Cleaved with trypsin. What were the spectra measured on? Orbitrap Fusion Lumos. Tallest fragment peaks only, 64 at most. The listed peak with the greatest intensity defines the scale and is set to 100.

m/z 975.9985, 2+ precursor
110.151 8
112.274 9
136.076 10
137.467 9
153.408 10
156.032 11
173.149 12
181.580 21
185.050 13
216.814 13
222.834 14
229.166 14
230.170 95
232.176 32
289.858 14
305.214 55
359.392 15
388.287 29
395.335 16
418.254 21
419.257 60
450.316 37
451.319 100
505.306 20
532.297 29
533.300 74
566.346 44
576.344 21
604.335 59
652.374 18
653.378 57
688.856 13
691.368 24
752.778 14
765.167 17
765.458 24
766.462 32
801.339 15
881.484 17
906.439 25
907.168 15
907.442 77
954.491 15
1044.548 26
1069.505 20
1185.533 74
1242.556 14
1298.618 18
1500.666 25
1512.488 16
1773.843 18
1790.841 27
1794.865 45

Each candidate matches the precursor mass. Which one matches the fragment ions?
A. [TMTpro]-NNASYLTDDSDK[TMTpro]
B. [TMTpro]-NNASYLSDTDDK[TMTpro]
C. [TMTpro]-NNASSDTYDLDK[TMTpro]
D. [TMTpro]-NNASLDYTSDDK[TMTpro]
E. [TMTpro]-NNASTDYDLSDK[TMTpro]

Answer E: [TMTpro]-NNASTDYDLSDK[TMTpro]. Match counts for b and y ions: 9 for A, 7 for B, 7 for C, 7 for D and 14 for E.

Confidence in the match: confident, 99%
Peak annotations:
451.319  y1+
566.346  y2+
653.378  y3+
766.462  y4+
881.484  y5+
1044.548  y6+
419.257  b1+
533.300  b2+
604.335  b3+
691.368  b4+
907.442  b6+
1185.533  b8+
1298.618  b9+
1500.666  b11+
505.306  a2+
576.344  a3+
136.076  Y immonium
305.214  intact tag